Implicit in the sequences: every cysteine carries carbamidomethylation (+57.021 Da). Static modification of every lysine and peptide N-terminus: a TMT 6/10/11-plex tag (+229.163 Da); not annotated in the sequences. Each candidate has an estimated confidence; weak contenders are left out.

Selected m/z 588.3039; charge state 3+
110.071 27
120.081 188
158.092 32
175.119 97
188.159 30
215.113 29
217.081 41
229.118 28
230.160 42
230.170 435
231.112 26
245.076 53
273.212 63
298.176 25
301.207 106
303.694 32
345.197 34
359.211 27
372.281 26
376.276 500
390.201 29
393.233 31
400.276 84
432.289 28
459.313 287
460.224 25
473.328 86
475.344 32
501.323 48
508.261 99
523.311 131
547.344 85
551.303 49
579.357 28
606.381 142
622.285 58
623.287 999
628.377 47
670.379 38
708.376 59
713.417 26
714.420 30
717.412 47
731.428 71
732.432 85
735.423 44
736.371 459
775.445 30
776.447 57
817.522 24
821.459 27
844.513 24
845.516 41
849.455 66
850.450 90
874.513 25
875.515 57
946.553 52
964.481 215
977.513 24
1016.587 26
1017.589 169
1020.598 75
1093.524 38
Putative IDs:
#1 YDDLIDEFM[Oxidation]K - 0.99
PTMs: oxidation on M9
Molecular formula: C74[13C]8H125N13[15N]2O25S
Mass error: -0.1 ppm
Bonds covered: 9 of 9
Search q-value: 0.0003
Measured neutral mass: 1761.890 Da
Order not fixed by the main ion series: none
Peak labels: 120.081 [immonium F] | 217.081 [internal DE-28] | 229.118 [internal DL] | 230.170 [whole tag] | 245.076 [internal DE] | 376.276 [y1] | 393.233 [b1] | 459.313 [y2-64] | 508.261 [b2] | 523.311 [y2] | 606.381 [y3-64] | 623.287 [b3] | 670.379 [y3] | 708.376 [a4] | 735.423 [y4-64] | 736.371 [b4] | 821.459 [a5] | 849.455 [b5] | 850.450 [y5-64] | 964.481 [b6] | 1093.524 [b7]

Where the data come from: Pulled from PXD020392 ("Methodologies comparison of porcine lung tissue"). Derived from Sus scrofa domesticus. Experimental condition: material: lung tissue; tmt mix: control and hydrogen sulfide inhalation lung samples; fraction: fraction 4. The protease here was trypsin. MS2 spectra: HCD, acquired on Orbitrap Fusion Lumos.